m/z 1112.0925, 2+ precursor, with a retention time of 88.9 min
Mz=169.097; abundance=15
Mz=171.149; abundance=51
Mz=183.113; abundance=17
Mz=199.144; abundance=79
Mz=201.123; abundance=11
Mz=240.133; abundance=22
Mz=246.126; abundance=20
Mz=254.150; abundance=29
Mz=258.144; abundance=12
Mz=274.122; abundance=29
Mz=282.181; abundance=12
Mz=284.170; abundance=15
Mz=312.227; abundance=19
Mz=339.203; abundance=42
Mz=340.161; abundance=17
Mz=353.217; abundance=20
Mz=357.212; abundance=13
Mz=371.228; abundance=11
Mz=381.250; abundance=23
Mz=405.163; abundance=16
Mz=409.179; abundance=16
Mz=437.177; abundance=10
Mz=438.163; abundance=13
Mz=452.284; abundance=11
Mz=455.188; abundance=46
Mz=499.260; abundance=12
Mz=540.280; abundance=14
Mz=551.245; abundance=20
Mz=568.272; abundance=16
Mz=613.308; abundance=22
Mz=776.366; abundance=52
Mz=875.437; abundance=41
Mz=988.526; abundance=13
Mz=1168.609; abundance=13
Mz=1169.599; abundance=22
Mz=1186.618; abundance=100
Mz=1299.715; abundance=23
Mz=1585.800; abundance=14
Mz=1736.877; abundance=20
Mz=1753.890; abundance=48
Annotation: 284.170 (y2+ +HK); 499.260 (y4+ +TN); 613.308 (y5+ +N); 776.366 (y6+ +Y); 875.437 (y7+ +V); 988.526 (y8+ +I); 1186.618 (y10+ +PT); 1299.715 (y11+ +L); 1585.800 (y14+ +GND); 1753.890 (y16+ +PA); 199.144 (b2+ +VV); 312.227 (b3+ +I); 1168.609 (y10-H2O+); 1169.599 (y10-NH3+); 1736.877 (y16-NH3+); 381.250 (b4-H2O+); 452.284 (b5-H2O+); 171.149 (a2+); 169.097 (AP internal); 183.113 (IS-H2O internal); 201.123 (IS internal); 240.133 (APA internal); 340.161 (PAGN internal); 371.228 (VISA internal); 455.188 (PAGND internal); 568.272 (PAGNDL internal)
Ranking:
1. VVISAPAGNDLPTIVYNTNHK 99%
Elemental formula: C99H159N27O31 | Bonds covered: 12 of 20 | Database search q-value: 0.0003 | Precursor neutral mass: 2222.170 Da | Order taken from the database: S4-A5, P6-A7, G8-D10, P12-T13, T18-N19, H20-K21

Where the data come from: Sample details: organism: human gut metagenome; material: feces. Proteolytic enzyme: trypsin. Mass spectrometer: Q Exactive HF.